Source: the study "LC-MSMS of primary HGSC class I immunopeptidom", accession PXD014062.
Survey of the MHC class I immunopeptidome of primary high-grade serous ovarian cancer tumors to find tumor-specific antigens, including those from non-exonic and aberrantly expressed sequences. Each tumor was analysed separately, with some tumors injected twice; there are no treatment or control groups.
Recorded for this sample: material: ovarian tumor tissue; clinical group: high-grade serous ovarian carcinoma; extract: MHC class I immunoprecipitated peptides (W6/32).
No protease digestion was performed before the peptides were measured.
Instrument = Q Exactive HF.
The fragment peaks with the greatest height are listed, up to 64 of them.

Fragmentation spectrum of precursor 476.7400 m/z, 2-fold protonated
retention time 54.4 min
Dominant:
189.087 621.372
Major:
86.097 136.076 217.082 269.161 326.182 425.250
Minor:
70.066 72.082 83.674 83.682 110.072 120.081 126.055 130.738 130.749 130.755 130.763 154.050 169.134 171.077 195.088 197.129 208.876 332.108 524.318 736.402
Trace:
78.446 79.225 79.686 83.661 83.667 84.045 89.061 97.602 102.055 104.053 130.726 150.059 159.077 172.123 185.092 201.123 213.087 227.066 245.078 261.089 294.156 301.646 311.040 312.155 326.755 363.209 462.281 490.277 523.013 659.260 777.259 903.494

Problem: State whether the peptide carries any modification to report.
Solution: No, none.

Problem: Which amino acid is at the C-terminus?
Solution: That is leucine or isoleucine (L/I).

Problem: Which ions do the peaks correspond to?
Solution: {"269.161": "y2 +HL", "326.182": "y3 +G", "425.250": "y4 +V", "524.318": "y5 +V", "621.372": "y6 +P", "736.402": "y7 +D", "217.082": "b2 +SE", "332.108": "b3 +D", "189.087": "a2", "169.134": "internal PV-CO", "185.092": "internal DP-CO", "195.088": "internal GH", "197.129": "internal PV", "213.087": "internal DP", "227.066": "internal ED-H2O", "245.078": "internal ED", "294.156": "internal VGH", "312.155": "internal DPV", "490.277": "internal PVVGH", "70.066": "immonium P", "72.082": "immonium V", "84.045": "immonium E-H2O", "86.097": "immonium L/I", "102.055": "immonium E", "110.072": "immonium H"}

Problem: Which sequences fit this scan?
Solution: SEDPVVGHL - 99%